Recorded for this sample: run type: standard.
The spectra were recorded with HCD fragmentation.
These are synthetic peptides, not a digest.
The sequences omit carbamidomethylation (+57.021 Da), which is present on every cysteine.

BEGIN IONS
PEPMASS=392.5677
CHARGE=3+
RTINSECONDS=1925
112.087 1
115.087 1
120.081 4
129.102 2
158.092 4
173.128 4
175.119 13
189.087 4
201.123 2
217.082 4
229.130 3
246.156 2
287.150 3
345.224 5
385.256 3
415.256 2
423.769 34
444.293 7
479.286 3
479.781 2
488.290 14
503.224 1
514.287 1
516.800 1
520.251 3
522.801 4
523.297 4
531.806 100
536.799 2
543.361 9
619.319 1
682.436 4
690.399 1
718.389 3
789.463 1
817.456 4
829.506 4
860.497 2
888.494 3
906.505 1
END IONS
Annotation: 175.119 [y1 +R], 246.156 [y2 +A], 345.224 [y3 +V], 444.293 [y4 +V], 543.361 [y5 +V], 423.769 [y7 2+ +FR], 488.290 [y8 2+ +E], 531.806 [y9 2+ +S], 201.123 [b2 +IS], 158.092 [y1-NH3], 229.130 [y2-NH3], 682.436 [y6-NH3], 829.506 [y7-NH3], 415.256 [y7-NH3 2+], 479.286 [y8-H2O 2+], 479.781 [y8-NH3 2+], 522.801 [y9-H2O 2+], 523.297 [y9-NH3 2+], 173.128 [a2], 189.087 [int(SE-CO)], 217.082 [int(SE)], 520.251 [int(SEFR)], 112.087 [immonium R-NH3], 120.081 [immonium F]
Best hit: ISEFRVVVAR
Confidence: 0.99
Modifications: none | Mass error: -0.8 ppm | Observed mass: 1174.681 Da | Residues whose order the peaks leave open: F4-R5